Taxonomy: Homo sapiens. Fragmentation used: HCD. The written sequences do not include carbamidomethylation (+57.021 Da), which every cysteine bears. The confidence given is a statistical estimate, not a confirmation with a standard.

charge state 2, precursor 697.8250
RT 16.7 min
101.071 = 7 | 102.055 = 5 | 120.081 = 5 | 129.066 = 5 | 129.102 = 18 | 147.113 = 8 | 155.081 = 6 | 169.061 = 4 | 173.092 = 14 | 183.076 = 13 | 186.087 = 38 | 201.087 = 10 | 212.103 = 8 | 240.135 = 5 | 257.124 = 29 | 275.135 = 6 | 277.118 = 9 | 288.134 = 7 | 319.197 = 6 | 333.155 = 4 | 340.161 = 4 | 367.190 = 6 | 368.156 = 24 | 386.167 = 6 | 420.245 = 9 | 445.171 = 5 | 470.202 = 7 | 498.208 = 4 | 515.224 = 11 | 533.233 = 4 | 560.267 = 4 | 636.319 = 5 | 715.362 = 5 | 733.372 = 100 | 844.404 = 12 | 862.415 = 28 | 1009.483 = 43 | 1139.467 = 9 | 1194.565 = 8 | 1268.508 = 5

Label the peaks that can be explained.
147.113 y1 +K
319.197 y3 +TA
420.245 y4 +T
636.319 y6 +SE
733.372 y7 +P
367.190 y7 2+
862.415 y8 +E
1009.483 y9 +F
1194.565 y11 +GQ
201.087 b2 +EA
386.167 b4 +GQ
533.233 b5 +F
129.102 y1-H2O
715.362 y7-H2O
844.404 y8-H2O
560.267 y10-H2O 2+
183.076 b2-H2O
368.156 b4-H2O
515.224 b5-H2O
102.055 a1
173.092 a2
129.066 internal AG
186.087 internal GQ
257.124 internal AGQ
277.118 internal FE
333.155 internal GQF
101.071 imm Q
120.081 imm F

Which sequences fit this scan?
1) EAGQFEPSETTAK, probability 0.99

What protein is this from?
Cytochrome c oxidase assembly factor 6 homolog (COA6, Q5JTJ3), residues 112 to 124.